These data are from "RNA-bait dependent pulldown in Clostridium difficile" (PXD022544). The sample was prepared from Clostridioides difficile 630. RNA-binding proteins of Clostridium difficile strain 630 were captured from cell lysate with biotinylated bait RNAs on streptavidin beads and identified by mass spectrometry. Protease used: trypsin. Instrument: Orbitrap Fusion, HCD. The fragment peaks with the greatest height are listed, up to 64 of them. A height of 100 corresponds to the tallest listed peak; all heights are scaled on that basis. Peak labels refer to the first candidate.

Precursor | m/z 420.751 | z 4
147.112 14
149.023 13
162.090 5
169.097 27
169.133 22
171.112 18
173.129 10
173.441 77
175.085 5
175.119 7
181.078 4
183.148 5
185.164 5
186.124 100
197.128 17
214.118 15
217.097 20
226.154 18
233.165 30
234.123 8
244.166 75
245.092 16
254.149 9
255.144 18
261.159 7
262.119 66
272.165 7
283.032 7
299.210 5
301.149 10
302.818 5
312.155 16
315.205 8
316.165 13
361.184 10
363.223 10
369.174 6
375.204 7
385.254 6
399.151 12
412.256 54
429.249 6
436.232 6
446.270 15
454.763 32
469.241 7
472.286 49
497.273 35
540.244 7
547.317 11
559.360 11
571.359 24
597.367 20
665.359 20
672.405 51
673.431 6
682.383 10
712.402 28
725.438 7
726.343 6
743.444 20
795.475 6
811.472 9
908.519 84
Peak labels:
- y1 +K, 147.112
- y2 +P, 244.166
- y3 +A, 315.205
- y4 +P, 412.256
- y6 +GK, 597.367
- y7 +D, 712.402
- y8 +V, 811.472
- y9 +P, 908.519
- y9^2, 454.763
- y11^2 +GK, 547.317
- b2 +IF, 261.159
- b3 +N, 375.204
- y2-H2O, 226.154
- a2, 233.165
- internal LGK, 299.210
- internal DGK, 301.149
- internal PVD, 312.155
- internal PVDG, 369.174
- internal PVDGK, 497.273
Candidate: IFNVLGKPVDGKPAPK
How sure: high
PTMs: none | Formula: C79H130N20O20 | Bond coverage: 11 of 15 | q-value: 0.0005 | Protein match: ATP synthase subunit beta (atpD, Q180W5) | Observed mass: 1678.975 Da | Residues whose order the peaks leave open: I1-F2, V4-L5, G6-K7, G11-K12